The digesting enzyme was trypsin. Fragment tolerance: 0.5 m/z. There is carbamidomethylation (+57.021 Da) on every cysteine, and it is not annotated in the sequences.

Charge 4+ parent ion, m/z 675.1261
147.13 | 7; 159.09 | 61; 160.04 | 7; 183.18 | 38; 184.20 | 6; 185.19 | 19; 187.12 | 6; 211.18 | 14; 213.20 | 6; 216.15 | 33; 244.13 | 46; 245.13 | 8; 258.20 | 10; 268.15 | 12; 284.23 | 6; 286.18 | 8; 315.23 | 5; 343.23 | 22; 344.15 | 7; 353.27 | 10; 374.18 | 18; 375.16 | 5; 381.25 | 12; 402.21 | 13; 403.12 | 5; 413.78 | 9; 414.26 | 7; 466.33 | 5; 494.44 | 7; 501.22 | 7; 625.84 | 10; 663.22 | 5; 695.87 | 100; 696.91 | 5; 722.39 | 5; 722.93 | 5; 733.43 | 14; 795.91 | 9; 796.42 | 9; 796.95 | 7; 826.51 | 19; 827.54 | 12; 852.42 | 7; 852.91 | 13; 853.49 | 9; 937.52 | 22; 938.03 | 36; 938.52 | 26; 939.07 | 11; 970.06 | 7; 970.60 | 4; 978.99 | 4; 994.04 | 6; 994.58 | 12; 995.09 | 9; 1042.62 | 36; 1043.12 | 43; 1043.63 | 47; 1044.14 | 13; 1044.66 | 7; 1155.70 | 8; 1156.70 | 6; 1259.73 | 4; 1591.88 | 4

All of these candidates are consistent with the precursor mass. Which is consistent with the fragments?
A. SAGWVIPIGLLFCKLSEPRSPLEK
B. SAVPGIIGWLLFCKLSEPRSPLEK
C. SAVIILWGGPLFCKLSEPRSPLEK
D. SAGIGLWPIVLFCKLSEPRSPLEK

Candidate A. Count the b and y ions that match: 20 for A, 13 for B, 12 for C and 14 for D.

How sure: firm, 99%
What each peak is:
y1 147.13
b3 216.15
y4^2+ 244.13
y2-18 258.20
a4 374.18
b4 402.21
b4 isotope 403.12
y7^2+ 413.78
b5 501.22
y17^3+ 663.22
y18^3+ 695.87
y12^2+ 722.39
y19^3+ 733.43
y13^2+ 795.91
y7 826.51
y7 isotope 827.54
y14^2+ 852.91
a9 853.49
y16^2+ or y8-18 937.52
y8-17 938.52
y17^2+ 994.04
b10 994.58
y9 1042.62
y10 1155.70
y10 isotope 1156.70